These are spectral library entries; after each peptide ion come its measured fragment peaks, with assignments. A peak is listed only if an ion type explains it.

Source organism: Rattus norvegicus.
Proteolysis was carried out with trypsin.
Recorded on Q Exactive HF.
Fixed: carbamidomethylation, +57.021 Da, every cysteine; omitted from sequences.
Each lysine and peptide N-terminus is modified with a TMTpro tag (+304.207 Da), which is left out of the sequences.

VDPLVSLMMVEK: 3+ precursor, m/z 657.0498
169.097|40 internal VS-18
173.128|19 internal SL-28
187.108|20 internal VS
201.123|30 internal SL
203.121|40 internal MV-28
229.118|11 internal VE
231.116|15 internal MV
235.093|24 internal MM-28
245.132|13 internal LM
263.088|27 internal MM
305.215|35 intact tag
332.164|17 internal SLM
404.283|55 b1
451.320|279 y1
519.310|364 b2
562.352|68 y2-18
580.363|480 y2
616.363|458 b3
679.431|307 y3
701.452|87 a4
711.435|10 b4-18
729.447|750 b4
800.519|15 a5
810.471|228 y4
828.515|299 b5
887.552|11 a6
897.536|999 b6-18
915.547|350 b6
941.512|115 y5
1010.620|137 b7-18
1028.631|62 b7
1141.628|18 y7
1159.670|30 b8
Posterior probability: 0.99

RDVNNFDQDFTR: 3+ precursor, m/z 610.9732
112.087|43 immonium R-17
120.081|288 immonium F
158.092|70 y1-17
175.119|260 y1
259.140|68 y2-17
276.167|41 y2
406.208|29 y3-17
423.235|383 y3
538.262|75 y4
559.316|133 b2-17
576.342|95 b2
648.310|29 y5-18
649.294|70 y5-17
658.385|70 b3-17
666.321|394 y5
772.427|71 b4-17
781.347|195 y6
789.454|45 b4
875.501|45 a5
886.470|60 b5-17
903.497|91 b5
928.416|123 y7
1022.570|63 a6
1025.432|38 y8-17
1042.459|94 y8
1050.565|38 b6
1139.473|43 y9-17
1156.501|98 y9
1165.591|327 b7
1255.570|98 y10
1265.656|26 a8
1293.651|58 b8
1370.599|91 y11
1391.651|52 b9-17
1408.678|495 b9
1555.745|49 b10
1830.905|999 precursor
Posterior probability: 0.99

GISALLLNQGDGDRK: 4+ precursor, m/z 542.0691
199.180|73 internal LL-28
227.175|31 internal LL
228.134|21 internal LN
304.213|129 y2^2+
362.236|86 b1
447.325|32 a2
451.320|72 y1
475.320|114 b2
544.341|275 b3-18
562.352|282 b3
605.394|101 a4
615.378|186 b4-18
633.389|999 b4
718.478|74 a5
746.473|862 b5
779.469|234 y4
859.557|195 b6
894.495|26 y5
934.492|35 y6-17
951.517|158 y6
1062.550|46 y7-17
1079.576|164 y7
1176.593|124 y8-17
1193.619|738 y8
1289.677|93 y9-17
1306.703|704 y9
1402.760|61 y10-17
1419.787|372 y10
1532.871|65 y11
Posterior probability: 0.99

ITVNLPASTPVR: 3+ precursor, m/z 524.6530
141.102|88 internal PA-28
169.097|60 internal PA
169.133|22 internal PV-28
175.119|71 y1
197.128|22 internal PV
214.119|23 internal VN
238.118|11 internal PAS-18
256.129|17 internal PAS
305.214|34 intact tag
315.166|11 internal TVN
354.214|95 y3-17
357.177|15 internal PAST
371.240|57 y3
390.304|47 a1
418.298|182 b1
472.288|29 y4
501.336|126 b2-18
519.346|283 b2
559.320|207 y5
590.419|39 a3
600.404|78 b3-18
612.347|16 y6-18
618.415|244 b3
630.357|274 y6
704.463|75 a4
709.399|38 y7-18
710.383|37 y7-17
727.410|999 y7
732.457|649 b4
817.546|27 a5
840.493|28 y8
845.542|74 b5
954.537|22 y9
Posterior probability: 0.99

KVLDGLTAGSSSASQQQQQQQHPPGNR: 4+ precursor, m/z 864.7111
110.071|105 immonium H
175.119|41 y1
257.124|55 internal QQ
385.183|35 internal QQQ
443.236|147 y4
523.261|51 y5-17
540.289|999 y5
677.348|153 y6
737.516|43 b1
805.406|57 y7
836.585|50 b2
933.464|67 y8
949.669|52 b3
1061.520|71 y9
1064.696|257 b4
1121.717|67 b5
1189.578|79 y10
1206.807|53 a6
1234.801|163 b6
1317.638|58 y11
1317.839|42 b7-18
1335.849|148 b7
1388.875|57 b8-18
1406.887|135 b8
1445.699|51 y12
1463.907|129 b9
1550.940|123 b10
1619.961|56 b11-18
1637.972|71 b11
1660.790|50 y14
1706.994|101 b12-18
1725.003|89 b12
1778.029|95 b13-18
1796.040|135 b13
2049.946|42 y19
2139.191|102 b16
2222.029|43 y21
2898.517|46 b22-18
Posterior probability: 0.99

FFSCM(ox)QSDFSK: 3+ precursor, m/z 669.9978
120.081|617 immonium F
235.108|53 internal FS
276.101|118 internal M(ox)Q
305.215|131 intact tag
308.073|51 internal CM(ox)
313.114|45 internal QSD-18
331.123|45 internal QSD
424.288|94 a1
451.320|548 y1
452.283|622 b1
538.352|999 y2
571.356|91 a2
599.351|550 b2
658.388|121 a3
668.373|295 b3-18
685.421|524 y3
686.383|706 b3
782.440|36 y4-18
800.449|400 y4
818.419|271 a4
828.402|194 b4-18
846.414|656 b4
869.468|48 y5-18
887.479|364 y5
929.450|110 b5-64
993.449|207 b5
998.512|77 y6-17
1015.536|47 y6
1057.510|195 b6-64
1259.567|77 b8-64
Posterior probability: 0.99